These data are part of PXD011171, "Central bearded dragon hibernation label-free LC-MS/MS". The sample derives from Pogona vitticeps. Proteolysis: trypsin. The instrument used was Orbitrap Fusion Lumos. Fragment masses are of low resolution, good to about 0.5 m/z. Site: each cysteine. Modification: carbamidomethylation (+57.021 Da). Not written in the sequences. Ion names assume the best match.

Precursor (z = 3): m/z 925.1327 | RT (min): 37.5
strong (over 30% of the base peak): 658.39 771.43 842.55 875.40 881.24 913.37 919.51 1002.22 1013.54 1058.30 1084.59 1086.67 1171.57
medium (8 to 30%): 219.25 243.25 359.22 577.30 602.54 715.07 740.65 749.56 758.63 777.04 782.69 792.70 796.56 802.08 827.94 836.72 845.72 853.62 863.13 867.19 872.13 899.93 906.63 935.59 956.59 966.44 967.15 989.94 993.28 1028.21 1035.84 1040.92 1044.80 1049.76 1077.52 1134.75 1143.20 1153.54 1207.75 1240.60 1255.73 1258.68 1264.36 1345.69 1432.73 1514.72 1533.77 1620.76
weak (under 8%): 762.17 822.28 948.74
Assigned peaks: 219.25: a2, 359.22: y3, 602.54: b5, 658.39: y6, 715.07: b13(2+), 749.56: b14-H2O(2+), 758.63: b14(2+) or y16-H2O(2+), 771.43: y7, 796.56: b7, 802.08: b15(2+) or y17-H2O(2+), 836.72: b16-H2O(2+), 842.55: y8, 845.72: b16(2+), 867.19: b26(3+), 872.13: b17-H2O(2+), 875.40: y18(2+), 881.24: b17(2+), 906.63: b8-H2O, 919.51: prec-H2O(3+), 956.59: y9, 966.44: b19(2+), 989.94: y20(2+), 993.28: b20-H2O(2+), 1002.22: b20(2+), 1013.54: y10, 1049.76: b21-H2O(2+) or y21-NH3(2+), 1058.30: y21(2+), 1077.52: y22-H2O(2+), 1084.59: y11, 1086.67: y22(2+), 1143.20: y23(2+), 1153.54: y12-H2O or b10, 1171.57: y12, 1240.60: y13-H2O or b11, 1258.68: y13, 1264.36: y25(2+), 1345.69: y14, 1432.73: y15, 1533.77: y16, 1620.76: y17
Putative peptide: FVNKLGHQTKSTSSSSAGNALPSDSPR (prob. 99%)
Modified residues: none; Molecular formula: C116H189N37O42; Theoretical neutral mass: 2772.3791 Da; Precursor mass error: -1.0 ppm; Matched intensity: 78%; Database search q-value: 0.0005; From protein: Metabotropic glycine receptor (GPR158, A0A6J0U8M7); Observed mass: 2772.376 Da; Order not fixed by the main ion series: F1-V2, N3-K4, Q8-T9, P22-D24, S25-P26